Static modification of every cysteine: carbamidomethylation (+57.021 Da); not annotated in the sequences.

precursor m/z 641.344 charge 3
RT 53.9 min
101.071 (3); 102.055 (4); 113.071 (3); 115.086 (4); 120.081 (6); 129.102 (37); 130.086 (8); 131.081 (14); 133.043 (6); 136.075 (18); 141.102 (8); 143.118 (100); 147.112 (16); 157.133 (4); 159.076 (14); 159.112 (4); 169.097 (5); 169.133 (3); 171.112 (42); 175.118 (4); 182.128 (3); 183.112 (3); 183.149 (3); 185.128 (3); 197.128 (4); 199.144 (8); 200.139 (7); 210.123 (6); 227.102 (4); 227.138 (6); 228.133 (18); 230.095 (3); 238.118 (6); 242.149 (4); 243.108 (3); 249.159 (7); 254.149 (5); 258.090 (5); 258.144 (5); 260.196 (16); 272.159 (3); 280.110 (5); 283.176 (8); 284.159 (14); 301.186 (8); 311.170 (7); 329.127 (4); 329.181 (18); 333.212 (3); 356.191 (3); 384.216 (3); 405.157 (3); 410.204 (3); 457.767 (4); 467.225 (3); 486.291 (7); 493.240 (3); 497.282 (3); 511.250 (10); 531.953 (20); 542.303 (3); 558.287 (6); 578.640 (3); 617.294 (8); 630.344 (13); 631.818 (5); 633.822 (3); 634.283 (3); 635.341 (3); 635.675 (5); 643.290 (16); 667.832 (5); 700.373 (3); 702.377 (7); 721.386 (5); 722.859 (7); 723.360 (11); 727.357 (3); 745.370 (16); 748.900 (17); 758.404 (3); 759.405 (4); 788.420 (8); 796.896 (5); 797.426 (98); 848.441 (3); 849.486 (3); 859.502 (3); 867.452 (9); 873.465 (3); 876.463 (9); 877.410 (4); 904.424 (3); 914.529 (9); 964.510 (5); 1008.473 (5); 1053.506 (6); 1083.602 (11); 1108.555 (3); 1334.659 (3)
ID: GIGTPPNTTPIKN(+0.98)GSPEIK
Match confidence: 0.99
Modified residues: deamidation on N13; Formula: C84H140N22O29; Calculated mass: 1921.0157 Da; Matched intensity: 62%; Bonds covered: 12 of 18; From protein: Histone-lysine N-methyltransferase NSD2 (NSD2, O96028); Position in protein: 107-125; Organism: Homo sapiens; Order not fixed by the main ion series: G1-I2, N7-T9, P10-I11, G14-S15, P16-E17
Marked peaks:
  102.055 imm. E
  129.102 y_1-18
  130.086 y_1-17
  131.081 internal GT-28
  143.118 a_2
  147.112 y_1
  159.076 internal GT
  171.112 b_2
  200.139 a_3
  210.123 b_3-18
  227.102 internal PE
  228.133 b_3
  254.149 internal IGT-18
  260.196 y_2
  272.159 internal IGT
  301.186 a_4
  311.170 b_4-18
  329.181 b_4
  410.204 internal TPPN
  486.291 y_4
  511.250 internal PPNTT
  542.303 y_10^2
  630.344 y_6
  635.341 p-18^3
  635.675 p-17^3
  700.373 y_13^2
  727.357 y_7-18
  745.370 y_7
  748.900 y_14^2
  788.420 y_15-18^2
  797.426 y_15^2
  867.452 y_17-18^2
  873.465 y_8
  876.463 y_17^2
  1083.602 y_10

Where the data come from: Biological source: Homo sapiens. Experimental condition: method: strong cation exchange fractionation; extract: strong cation exchange peptide fraction; fraction: SCX fraction 4. The sample was digested using trypsin. The method of fragmentation was HCD.